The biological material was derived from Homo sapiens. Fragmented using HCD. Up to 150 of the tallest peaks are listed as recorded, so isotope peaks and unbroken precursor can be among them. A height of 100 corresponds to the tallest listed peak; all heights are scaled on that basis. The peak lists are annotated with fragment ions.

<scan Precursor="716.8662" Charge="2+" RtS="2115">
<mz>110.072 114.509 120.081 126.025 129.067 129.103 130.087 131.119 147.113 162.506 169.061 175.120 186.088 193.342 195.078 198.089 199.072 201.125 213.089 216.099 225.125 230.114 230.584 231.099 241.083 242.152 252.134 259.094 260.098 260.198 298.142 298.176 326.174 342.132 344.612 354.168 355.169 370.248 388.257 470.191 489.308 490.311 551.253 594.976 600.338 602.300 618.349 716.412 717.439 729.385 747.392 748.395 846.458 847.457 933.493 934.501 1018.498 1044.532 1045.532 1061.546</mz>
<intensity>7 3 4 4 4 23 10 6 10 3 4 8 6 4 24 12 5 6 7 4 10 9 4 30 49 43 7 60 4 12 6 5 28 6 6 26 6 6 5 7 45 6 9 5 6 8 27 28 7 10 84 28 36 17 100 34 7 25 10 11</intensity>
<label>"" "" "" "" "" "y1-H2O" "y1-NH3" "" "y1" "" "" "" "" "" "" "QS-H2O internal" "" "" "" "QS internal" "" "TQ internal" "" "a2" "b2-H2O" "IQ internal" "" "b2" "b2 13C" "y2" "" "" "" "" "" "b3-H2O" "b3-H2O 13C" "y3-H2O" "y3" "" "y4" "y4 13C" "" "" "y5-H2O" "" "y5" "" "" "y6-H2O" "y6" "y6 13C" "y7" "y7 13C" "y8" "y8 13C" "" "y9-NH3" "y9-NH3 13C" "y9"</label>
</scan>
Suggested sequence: EEIQSVEETQIK
Match confidence: 99%
Other candidates: none close
PTMs: none | Elemental formula: C60H101N15O25 | Theoretical neutral mass: 1431.7093 Da | Backbone bonds with an ion: 10 of 11 | Source protein: Beta-adrenergic receptor kinase 1 (GRK2, P25098) | Precursor neutral mass: 1431.718 Da